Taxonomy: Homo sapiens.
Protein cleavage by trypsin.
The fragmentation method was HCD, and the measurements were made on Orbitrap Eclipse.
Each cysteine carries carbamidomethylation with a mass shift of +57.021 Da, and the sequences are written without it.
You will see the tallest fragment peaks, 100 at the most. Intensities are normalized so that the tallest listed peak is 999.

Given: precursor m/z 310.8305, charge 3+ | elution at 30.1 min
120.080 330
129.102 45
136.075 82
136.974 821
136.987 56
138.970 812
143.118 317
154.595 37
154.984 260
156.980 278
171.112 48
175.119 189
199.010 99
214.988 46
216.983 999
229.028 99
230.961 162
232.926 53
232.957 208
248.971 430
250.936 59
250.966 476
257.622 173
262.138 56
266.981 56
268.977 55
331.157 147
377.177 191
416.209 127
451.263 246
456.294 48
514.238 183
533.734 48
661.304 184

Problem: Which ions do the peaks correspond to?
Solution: 120.080 F immonium; 377.177 y3; 175.119 y1; 661.304 y5; 514.238 y4; 257.622 y4(2+); 331.157 y5(2+); 416.209 y7(2+); 129.102 a2

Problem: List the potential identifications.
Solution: {"VGLFHSDR": "very strong"}

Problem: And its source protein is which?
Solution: Polyhomeotic-like protein 2 (PHC2, Q8IXK0), residues 677 to 684.

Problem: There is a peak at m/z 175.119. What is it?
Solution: m/z 175.119 is assigned as y1, that is, the last residue (R), charge 1+.

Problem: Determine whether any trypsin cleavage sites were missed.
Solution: None were missed.

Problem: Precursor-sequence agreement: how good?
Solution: Since the calculated m/z is 310.8312, the error works out to -2.4 ppm.